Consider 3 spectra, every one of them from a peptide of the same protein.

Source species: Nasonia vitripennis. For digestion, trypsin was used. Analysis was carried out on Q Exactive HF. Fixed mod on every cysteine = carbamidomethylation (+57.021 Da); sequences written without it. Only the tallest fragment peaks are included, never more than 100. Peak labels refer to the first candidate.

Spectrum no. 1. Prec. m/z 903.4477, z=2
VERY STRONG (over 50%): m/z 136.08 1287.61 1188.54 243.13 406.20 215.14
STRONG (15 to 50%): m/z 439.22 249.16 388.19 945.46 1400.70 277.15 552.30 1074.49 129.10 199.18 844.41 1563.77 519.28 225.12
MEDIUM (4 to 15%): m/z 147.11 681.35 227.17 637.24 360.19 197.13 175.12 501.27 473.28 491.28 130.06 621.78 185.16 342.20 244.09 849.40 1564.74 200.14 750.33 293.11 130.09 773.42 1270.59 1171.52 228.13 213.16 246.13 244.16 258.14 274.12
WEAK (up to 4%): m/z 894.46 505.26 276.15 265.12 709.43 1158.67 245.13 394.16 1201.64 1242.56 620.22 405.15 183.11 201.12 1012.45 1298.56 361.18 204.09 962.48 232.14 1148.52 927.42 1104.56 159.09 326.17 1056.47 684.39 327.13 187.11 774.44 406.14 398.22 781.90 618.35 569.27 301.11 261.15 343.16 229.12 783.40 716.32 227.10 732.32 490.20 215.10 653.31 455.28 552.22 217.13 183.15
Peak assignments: y1-H2O = 129.10, y1-NH3 = 130.09, imm. Y = 136.08, y1 = 147.11, internal IV-CO = 185.16, internal IV = 213.16, a2 = 215.14, b2-H2O = 225.12, b2 = 243.13, internal NE = 244.09, internal LY-CO = 249.16, y2-H2O = 258.14, internal TY = 265.12, y2 = 276.15, internal LY = 277.15, internal YE = 293.11, internal VNE = 343.16, b3-H2O = 388.19, internal ETY = 394.16, b3 = 406.20, y3 = 439.22, a4 = 491.28, b4-H2O = 501.27, b4 = 519.28, y4 = 552.30, b5 = 618.35, y5 = 681.35, y6 = 844.41, y7 = 945.46, b8 = 962.48, y8-H2O = 1056.47, y8 = 1074.49, y9-NH3 = 1171.52, y9 = 1188.54, y10-NH3 = 1270.59, y10 = 1287.61, y11 = 1400.70, y12 = 1563.77
Best candidate: ELYIVNETYEIYEK [0.99]

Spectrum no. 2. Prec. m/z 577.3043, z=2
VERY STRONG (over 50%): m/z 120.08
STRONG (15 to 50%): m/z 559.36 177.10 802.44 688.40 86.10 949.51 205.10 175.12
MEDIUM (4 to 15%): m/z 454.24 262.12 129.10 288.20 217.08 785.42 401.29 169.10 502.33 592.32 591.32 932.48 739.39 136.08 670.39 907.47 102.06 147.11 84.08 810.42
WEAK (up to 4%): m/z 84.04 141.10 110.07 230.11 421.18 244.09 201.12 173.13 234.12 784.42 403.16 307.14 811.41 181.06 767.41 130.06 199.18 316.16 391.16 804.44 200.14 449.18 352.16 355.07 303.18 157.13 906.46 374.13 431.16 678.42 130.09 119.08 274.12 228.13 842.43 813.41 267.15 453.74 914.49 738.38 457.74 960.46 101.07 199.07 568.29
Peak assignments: imm. E-H2O = 84.04, imm. L/I = 86.10, imm. E = 102.06, imm. F = 120.08, y1 = 175.12, a2 = 177.10, b2 = 205.10, internal FN-CO = 234.12, internal NE = 244.09, internal FN = 262.12, y2 = 288.20, b3 = 352.16, internal FNE = 391.16, y3 = 401.29, b4-NH3 = 449.18, y4 = 502.33, y5 = 559.36, prec-H2O++ = 568.29, y6-H2O = 670.39, y6 = 688.40, y7-H2O = 784.42, y7-NH3 = 785.42, y7 = 802.44, y8-NH3 = 932.48, y8 = 949.51
Best candidate: GFFNEGTIIR [0.99]

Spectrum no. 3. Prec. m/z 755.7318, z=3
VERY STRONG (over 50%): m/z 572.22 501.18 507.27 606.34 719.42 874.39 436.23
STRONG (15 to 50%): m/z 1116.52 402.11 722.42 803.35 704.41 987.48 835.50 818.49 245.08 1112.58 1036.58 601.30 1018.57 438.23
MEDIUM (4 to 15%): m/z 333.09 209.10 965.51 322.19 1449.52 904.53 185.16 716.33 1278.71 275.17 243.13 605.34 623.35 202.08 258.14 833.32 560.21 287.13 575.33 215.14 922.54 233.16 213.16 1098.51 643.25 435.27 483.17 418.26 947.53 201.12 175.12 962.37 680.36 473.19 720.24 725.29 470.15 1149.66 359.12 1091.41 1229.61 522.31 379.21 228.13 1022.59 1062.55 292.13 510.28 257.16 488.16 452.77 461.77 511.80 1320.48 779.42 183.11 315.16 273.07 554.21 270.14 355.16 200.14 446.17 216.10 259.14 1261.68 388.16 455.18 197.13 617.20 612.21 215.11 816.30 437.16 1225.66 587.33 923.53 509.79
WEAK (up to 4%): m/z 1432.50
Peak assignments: b2 = 209.10, y2-H2O = 257.16, y2-NH3 = 258.14, y2 = 275.17, internal ISN = 315.16, b3 = 322.19, b8++ = 418.26, b4 = 435.27, internal ASDY = 437.16, y3 = 438.23, b9-H2O++ = 452.77, b9++ = 461.77, b10-H2O++ = 509.79, b10-NH3++ = 510.28, b5 = 522.31, b11++ = 575.33, y4 = 601.30, b6-H2O = 605.34, b6 = 623.35, b7-H2O = 704.41, y5 = 716.33, b7 = 722.42, y6 = 803.35, b8 = 835.50, y7 = 874.39, b9-H2O = 904.53, b9 = 922.54, y8 = 987.48, b10-H2O = 1018.57, b10 = 1036.58, y9-H2O = 1098.51, y9 = 1116.52, b11 = 1149.66, y10 = 1229.61, b12-NH3 = 1261.68, b12 = 1278.71
Best candidate: AHLLSTVISNIEIASDYYQK [0.99]
Probable co-eluting peptide: DGCLNCIEENDEVLVAGFGR (3+, m/z 756.34): y1 = 175.12, b3 = 333.09, y3 = 379.21, y4 = 436.23, b4 = 446.17, y5 = 507.27, b5 = 560.21, y6 = 606.34, y7 = 719.42, b6 = 720.24, y8 = 818.49, b7 = 833.32, y9 = 947.53, b8 = 962.37, y10 = 1062.55, b9 = 1091.41, b11 = 1320.48, b12 = 1449.52

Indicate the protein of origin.
m7GpppX diphosphatase (100121865, A0A7M7GFC5).

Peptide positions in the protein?
GFFNEGTIIR (98-107), ELYIVNETYEIYEK (149-162), AHLLSTVISNIEIASDYYQK (295-314).

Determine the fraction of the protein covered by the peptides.
In residues: 44 of 346, or 13%.